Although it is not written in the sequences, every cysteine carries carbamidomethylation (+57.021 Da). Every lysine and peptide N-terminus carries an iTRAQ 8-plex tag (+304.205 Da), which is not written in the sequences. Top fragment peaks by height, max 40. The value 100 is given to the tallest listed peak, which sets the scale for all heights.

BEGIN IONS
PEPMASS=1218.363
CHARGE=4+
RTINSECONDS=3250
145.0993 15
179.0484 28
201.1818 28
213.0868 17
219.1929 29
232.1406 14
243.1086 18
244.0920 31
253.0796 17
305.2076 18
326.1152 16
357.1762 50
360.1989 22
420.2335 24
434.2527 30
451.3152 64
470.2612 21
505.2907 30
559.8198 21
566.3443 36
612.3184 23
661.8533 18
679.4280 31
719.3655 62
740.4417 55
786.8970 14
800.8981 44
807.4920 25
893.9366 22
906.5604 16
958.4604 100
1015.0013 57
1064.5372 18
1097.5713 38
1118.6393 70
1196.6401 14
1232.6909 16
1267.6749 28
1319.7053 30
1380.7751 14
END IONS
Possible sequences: {"EAPGGHELQVDYWELVGESPAGGAEAEINQLSNPDVQLDK": 0.90}
Modifications: only the fixed ones
Share of listed intensity explained: 67%
Backbone bonds with an ion: 18 of 39
Residues whose order the peaks leave open: P3-Q9, G17-L31, P34-D35
Fragment annotation: 451.3152 -> y1 | 566.3443 -> y2 | 679.4280 -> y3 | 807.4920 -> y4 | 906.5604 -> y5 | 1118.6393 -> y7 | 559.8198 -> y7 2+ | 1232.6909 -> y8 | 1319.7053 -> y9 | 434.2527 -> b1 | 505.2907 -> b2 | 612.3184 -> b9 2+ | 661.8533 -> b10 2+ | 719.3655 -> b11 2+ | 800.8981 -> b12 2+ | 893.9366 -> b13 2+ | 958.4604 -> b14 2+ | 1015.0013 -> b15 2+ | 1064.5372 -> b16 2+ | 213.0868 -> int PD | 243.1086 -> int NQ | 357.1762 -> int EIN | 470.2612 -> int ELQV

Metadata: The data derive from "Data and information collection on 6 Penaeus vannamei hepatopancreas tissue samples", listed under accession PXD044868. The sample under study is from Penaeus vannamei. Recorded for this sample: material: hepatopancreas; treatment: white spot syndrome virus infection; time: 12 h post infection. Digestion: trypsin. Instrument | Q Exactive HF.